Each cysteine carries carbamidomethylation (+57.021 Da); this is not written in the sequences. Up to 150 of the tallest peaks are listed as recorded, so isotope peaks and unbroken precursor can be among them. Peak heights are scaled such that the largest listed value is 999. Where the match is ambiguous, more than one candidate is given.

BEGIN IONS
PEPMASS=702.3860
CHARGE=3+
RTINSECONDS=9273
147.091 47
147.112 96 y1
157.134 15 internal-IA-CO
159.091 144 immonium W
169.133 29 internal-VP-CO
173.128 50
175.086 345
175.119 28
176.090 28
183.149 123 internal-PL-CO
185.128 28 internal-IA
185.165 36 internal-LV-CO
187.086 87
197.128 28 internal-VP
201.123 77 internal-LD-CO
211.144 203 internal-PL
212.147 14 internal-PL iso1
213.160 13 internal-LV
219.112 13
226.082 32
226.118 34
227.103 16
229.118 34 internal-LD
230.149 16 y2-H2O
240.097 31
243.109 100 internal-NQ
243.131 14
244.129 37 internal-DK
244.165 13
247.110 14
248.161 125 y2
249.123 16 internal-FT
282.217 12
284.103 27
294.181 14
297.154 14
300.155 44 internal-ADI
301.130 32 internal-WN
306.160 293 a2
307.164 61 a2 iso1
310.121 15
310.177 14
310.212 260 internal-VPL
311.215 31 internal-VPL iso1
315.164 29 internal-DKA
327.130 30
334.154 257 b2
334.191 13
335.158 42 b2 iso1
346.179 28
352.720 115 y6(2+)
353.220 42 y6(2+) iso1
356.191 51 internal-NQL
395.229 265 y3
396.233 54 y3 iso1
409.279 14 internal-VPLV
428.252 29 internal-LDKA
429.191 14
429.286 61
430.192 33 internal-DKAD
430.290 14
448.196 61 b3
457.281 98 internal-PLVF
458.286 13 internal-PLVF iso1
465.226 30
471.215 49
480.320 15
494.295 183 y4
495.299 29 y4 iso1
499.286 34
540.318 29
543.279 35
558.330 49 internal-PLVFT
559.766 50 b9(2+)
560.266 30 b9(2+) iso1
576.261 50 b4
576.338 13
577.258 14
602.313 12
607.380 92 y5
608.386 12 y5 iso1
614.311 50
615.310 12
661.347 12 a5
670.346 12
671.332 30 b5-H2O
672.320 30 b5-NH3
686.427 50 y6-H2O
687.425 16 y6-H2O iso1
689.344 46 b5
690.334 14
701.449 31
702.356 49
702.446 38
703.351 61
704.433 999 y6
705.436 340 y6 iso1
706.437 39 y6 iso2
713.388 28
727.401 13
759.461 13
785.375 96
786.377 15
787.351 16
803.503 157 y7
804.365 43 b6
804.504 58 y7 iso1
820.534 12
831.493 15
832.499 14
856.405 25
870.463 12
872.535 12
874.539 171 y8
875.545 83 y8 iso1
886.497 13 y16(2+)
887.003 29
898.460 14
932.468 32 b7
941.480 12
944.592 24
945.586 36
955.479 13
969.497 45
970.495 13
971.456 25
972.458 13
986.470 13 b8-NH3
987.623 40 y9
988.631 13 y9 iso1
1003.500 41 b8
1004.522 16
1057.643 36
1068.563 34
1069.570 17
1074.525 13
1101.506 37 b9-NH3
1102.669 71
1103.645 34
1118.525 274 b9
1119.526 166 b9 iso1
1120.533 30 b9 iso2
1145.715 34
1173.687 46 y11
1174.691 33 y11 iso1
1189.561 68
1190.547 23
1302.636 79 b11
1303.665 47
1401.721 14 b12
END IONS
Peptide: FWNQLDKADIAVPLVFTK - 99%
Modified residues: none
Elemental formula: C101H153N23O26
Bond coverage: 16 of 17
Precursor neutral mass: 2104.136 Da
Residues the ladder does not order: F1-W2

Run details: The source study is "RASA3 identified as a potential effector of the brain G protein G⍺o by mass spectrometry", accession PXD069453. organism=Mus musculus. The sample: material: whole brain lysate immunoprecipitate; treatment: control IgG IP; extract: gel plug in-gel tryptic digest. For digestion, trypsin was used. The fragmentation method was HCD, and the measurements were made on Q Exactive Plus.